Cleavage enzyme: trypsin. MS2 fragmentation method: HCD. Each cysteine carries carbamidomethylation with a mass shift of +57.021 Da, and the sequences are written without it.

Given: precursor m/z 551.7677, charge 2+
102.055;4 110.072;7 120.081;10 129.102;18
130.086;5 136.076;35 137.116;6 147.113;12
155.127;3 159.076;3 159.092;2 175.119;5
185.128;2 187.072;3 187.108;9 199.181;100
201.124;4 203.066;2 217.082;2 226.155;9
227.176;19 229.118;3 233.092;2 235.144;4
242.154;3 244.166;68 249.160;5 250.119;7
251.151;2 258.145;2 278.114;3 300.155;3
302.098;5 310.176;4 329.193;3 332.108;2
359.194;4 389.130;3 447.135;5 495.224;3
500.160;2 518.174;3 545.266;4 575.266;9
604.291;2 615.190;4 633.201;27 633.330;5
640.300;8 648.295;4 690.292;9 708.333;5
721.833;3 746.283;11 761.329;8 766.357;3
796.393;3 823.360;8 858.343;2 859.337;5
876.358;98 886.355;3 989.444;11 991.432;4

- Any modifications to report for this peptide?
  Yes. Modification list: deamidation on N3.

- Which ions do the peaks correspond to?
  a2 at 199.181; y8 at 876.358; y2 at 244.166; b2 at 227.176; y1-H2O at 129.102; y1 at 147.113; y9 at 989.444; y6 at 690.292; y5 at 575.266; y2-H2O at 226.155; y7 at 761.329; y8-NH3 at 859.337; internal-N(+0.98)AD at 302.098; y1-NH3 at 130.086; internal-DSED at 447.135; immonium E at 102.055; y3 at 359.194; internal-IN(+0.98)-CO at 201.124; internal-N(+0.98)A-CO at 159.076; internal-N(+0.98)A at 187.072; internal-N(+0.98)ADS at 389.130; internal-IN(+0.98)A at 300.155; y9^2+ at 495.224; internal-IN(+0.98) at 229.118; y8-H2O at 858.343; internal-SE at 217.082; internal-DSE at 332.108; internal-DS at 203.066

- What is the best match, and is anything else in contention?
  IIN(+0.98)ADSEDPK
Assignment confidence: 99%
Other possibilities: none

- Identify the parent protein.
  26S proteasome regulatory subunit 7 (PSMC2, P35998), residues 101 to 110.